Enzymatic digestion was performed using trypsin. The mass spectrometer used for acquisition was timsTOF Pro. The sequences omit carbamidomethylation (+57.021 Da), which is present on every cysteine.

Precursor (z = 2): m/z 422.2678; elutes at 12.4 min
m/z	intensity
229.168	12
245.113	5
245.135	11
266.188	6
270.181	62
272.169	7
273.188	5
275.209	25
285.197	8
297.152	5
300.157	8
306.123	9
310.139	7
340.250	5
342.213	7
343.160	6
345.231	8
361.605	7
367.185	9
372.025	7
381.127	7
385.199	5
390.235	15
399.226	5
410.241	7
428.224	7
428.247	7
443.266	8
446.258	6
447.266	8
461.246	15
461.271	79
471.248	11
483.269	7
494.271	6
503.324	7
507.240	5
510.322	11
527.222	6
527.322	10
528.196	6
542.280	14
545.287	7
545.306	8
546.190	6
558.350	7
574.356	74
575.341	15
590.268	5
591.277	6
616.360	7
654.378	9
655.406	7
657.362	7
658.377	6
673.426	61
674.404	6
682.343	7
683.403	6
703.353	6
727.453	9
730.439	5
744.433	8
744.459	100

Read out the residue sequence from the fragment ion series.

The neutral mass of the precursor (m/z 422.2678, 2+) is 842.521 Da.

y series, read from the C-terminus, starting from water plus a proton (19.018):
y2 275.209: +256.191 = a gap consistent with K + K
y3 390.235: +115.026 = D
y4 461.271: +71.036 = A
y5 574.356: +113.085 = L/I
y6 673.426: +99.070 = V
y7 744.459: +71.033 = A
MH+ exceeds the last y ion by 99.07, corresponding to V

Partial sequence: VAVLAD[gap 256.191]. Mass does not tell L from I, so L stands for either.

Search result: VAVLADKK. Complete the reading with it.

256.191 Da is KK, whose residues add up to 256.190.
Its calculated mass is 842.523 Da, and the precursor gives 842.521.

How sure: 0.99
Labelled peaks:
  270.181 b3
  275.209 y2
  300.157 LAD internal
  390.235 y3
  399.226 VLAD internal
  428.247 LADK internal
  443.266 y4-18
  461.271 y4
  574.356 y5
  655.406 y6-18
  673.426 y6
  744.459 y7